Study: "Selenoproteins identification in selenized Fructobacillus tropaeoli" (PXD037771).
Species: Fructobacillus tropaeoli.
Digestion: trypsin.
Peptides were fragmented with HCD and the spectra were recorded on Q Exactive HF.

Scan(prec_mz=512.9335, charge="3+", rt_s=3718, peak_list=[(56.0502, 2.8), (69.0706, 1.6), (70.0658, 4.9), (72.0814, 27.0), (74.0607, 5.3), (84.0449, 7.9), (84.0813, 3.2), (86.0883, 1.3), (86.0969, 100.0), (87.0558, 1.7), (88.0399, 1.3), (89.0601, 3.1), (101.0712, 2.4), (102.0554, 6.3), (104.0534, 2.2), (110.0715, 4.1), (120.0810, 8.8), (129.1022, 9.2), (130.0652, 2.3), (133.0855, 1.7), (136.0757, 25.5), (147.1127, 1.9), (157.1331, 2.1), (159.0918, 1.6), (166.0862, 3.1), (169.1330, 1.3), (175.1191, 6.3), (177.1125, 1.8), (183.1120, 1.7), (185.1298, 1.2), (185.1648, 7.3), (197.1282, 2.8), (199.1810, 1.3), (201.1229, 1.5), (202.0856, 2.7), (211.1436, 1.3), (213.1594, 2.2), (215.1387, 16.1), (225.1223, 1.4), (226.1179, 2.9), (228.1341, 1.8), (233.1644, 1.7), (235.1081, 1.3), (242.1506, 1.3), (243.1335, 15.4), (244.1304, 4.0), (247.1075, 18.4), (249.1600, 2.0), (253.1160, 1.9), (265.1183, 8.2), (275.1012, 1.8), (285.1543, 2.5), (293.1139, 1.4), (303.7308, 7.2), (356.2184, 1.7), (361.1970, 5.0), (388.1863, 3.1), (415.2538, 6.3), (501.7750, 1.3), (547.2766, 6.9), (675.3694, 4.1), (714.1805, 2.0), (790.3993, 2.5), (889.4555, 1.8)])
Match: EYLELVDKWWR
Estimated confidence: confident, 99%
PTMs: none; Chemical formula: C74H105N17O19; Calculated mass: 1535.7773 Da; Precursor mass error: +0.9 ppm; Share of listed intensity explained: 68%; Cleavages seen: 8 of 10; From protein: Phosphoketolase (FTRO_0080320, A0A3F3H105); Location: 8-18; Organism: Fructobacillus tropaeoli; Measured neutral mass: 1535.779 Da; Residues whose order the peaks leave open: E1-Y2, L3-E4
Annotation: {"y1": 175.1191, "y2": 361.1970, "y3": 547.2766, "y4": 675.3694, "y5": 790.3993, "y6": 889.4555, "y7^2+": 501.7750, "b2": 293.1139, "b2-H2O": 275.1012, "b3-H2O": 388.1863, "a1": 102.0554, "a2": 265.1183, "int LV-CO": 185.1648, "int LV": 213.1594, "int LE-CO": 215.1387, "int LE-H2O": 225.1223, "int LE": 243.1335, "int DK": 244.1304, "int LEL": 356.2184, "imm V": 72.0814, "imm E-H2O": 84.0449, "imm K-NH3": 84.0813, "imm L/I": 86.0969, "imm D": 88.0399, "imm Y": 136.0757, "imm W": 159.0918}